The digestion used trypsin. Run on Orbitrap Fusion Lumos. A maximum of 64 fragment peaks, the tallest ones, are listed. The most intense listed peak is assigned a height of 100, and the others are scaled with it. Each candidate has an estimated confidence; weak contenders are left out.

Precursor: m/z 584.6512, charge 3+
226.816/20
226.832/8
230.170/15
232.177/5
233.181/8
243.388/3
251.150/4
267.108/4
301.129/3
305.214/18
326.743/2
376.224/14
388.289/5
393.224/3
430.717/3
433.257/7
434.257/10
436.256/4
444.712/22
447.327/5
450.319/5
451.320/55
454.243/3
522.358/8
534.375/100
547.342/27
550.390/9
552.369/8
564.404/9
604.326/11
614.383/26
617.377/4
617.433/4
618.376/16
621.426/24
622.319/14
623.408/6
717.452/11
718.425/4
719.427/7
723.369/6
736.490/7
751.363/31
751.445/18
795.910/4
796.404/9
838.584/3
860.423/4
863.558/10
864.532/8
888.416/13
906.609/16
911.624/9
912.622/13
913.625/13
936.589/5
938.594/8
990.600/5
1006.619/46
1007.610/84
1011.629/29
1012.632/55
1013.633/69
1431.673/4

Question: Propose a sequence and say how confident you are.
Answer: [TMTpro]-MADEHLHYK[TMTpro]
Certainty: confident
Could also be: none in contention

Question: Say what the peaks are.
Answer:
y1: 451.320
y2: 614.383
y3: 751.445
y3^2: 376.224
y4: 864.532
b1: 436.256
b3: 622.319
b4: 751.363
b5: 888.416
b5^2: 444.712
a4: 723.369
a5: 860.423
tag ion: 305.214

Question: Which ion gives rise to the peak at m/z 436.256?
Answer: That peak, m/z 436.256, is b1: the first residue (M), charge 1+.